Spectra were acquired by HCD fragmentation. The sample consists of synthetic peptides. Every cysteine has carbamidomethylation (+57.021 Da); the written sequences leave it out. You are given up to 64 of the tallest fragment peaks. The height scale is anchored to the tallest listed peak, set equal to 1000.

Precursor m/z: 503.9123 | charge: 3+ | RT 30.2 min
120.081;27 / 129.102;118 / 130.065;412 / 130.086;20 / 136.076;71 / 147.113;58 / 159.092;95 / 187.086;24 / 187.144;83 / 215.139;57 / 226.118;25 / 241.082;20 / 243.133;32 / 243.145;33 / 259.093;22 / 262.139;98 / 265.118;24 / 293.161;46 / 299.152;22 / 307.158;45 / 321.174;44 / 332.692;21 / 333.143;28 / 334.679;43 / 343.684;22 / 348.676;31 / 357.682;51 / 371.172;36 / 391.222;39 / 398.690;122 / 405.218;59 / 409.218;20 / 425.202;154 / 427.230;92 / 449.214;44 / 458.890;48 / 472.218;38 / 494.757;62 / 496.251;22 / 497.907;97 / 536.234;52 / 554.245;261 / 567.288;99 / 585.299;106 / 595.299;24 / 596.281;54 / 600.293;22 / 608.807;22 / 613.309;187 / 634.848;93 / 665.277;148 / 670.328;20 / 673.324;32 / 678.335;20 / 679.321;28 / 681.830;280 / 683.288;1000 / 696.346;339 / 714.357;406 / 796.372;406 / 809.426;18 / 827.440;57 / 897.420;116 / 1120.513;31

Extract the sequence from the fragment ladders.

The uncharged mass of the precursor at m/z 503.9123 (3+) is 1508.715 Da.

Starting from water plus a proton (19.018), the y series reads from the C-terminus:
y1 147.113: +128.095 = K
y2 262.139: +115.026 = D
y3 425.202: +163.063 = Y
y4 554.245: +129.043 = E
y5 683.288: +129.043 = E
y6 796.372: +113.084 = L/I
y7 897.420: +101.048 = T
The whole peptide (MH+) lies 612.30 above the last y ion, matching residues left unassigned

The b ladder begins at 1.007 (a proton) and is read from the N-terminus:
b2 243.145: +242.138 = a gap consistent with E + L/I, or K + N
b4 427.230: +184.085 = a gap consistent with P + S
b5 613.309: +186.079 = W
b6 714.357: +101.048 = T
b7 827.440: +113.083 = L/I

Together the steps give <242.138><184.085>WTLEEYDK, with each open stretch written as its mass. L stands for leucine or isoleucine, which have the same mass.

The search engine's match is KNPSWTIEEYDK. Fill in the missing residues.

Gap 242.138 -> KN (242.138)
Gap 184.085 -> PS (184.085)
Total: 1508.715 Da calculated, 1508.715 Da from the precursor.

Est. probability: 0.99
Matched peaks:
ion	m/z
y1	147.113
y2	262.139
y3	425.202
y4	554.245
y5	683.288
y6	796.372
y6 2+	398.690
y7	897.420
y7 2+	449.214
b2	243.145
b4	427.230
b5	613.309
b5 2+	307.158
b6	714.357
b6 2+	357.682
b7	827.440
y1-H2O	129.102
y1-NH3	130.086
y4-H2O	536.234
y5-H2O	665.277
y5-H2O 2+	333.143
b2-NH3	226.118
b4-H2O	409.218
b5-H2O	595.299
b5-NH3	596.281
b6-H2O	696.346
b6-H2O 2+	348.676
b7-H2O	809.426
b7-H2O 2+	405.218
prec-H2O 3+	497.907
internal TI-CO	187.144
internal TI	215.139
internal EE-H2O	241.082
internal IE	243.133
internal EE	259.093
internal PSW	371.172
internal PSWT	472.218
internal PSWTI	585.299
imm Y	136.076
imm W	159.092